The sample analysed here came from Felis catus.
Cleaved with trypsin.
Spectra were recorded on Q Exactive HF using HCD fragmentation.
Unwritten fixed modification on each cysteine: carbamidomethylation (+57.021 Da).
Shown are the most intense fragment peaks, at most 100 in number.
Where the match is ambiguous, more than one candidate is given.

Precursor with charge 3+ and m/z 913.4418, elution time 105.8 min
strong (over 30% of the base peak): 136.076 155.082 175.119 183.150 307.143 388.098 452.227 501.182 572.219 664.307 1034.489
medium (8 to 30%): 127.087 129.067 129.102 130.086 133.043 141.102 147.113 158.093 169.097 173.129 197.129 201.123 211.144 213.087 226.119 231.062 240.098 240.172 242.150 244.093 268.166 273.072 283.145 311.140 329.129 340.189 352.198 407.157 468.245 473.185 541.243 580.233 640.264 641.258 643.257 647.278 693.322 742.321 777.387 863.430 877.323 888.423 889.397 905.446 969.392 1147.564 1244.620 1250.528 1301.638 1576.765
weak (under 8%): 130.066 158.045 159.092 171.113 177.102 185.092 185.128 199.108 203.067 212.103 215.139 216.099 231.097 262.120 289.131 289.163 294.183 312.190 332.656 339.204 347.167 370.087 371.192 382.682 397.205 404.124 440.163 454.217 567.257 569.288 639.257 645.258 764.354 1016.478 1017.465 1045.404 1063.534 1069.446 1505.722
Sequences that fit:
1) ISPEDTHLAVSQPLTEMFSNSFCK - 0.90
Matched intensity: 13% | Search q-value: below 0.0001 | Source protein: SGTA homodimerisation domain-containing protein (SGTB, A0ABI7ZKG2) | Residues: 45-68 | Organism: Felis catus | Order not fixed by the main ion series: I1-S2, P3-V10, S11-L14, T15-M17, S19-N20
Fragment matches: 307.143 is y2 | 129.102 is y1-H2O | 201.123 is b2 | 147.113 is y1 | 742.321 is y6 | 889.397 is y7 | 173.129 is a2 | 130.086 is y1-NH3 | 133.043 is Imm-C(cam) | 1250.528 is y10 | 541.243 is y4 | 1063.534 is b10 | 454.217 is y3 | 262.120 is y4-H2O²⁺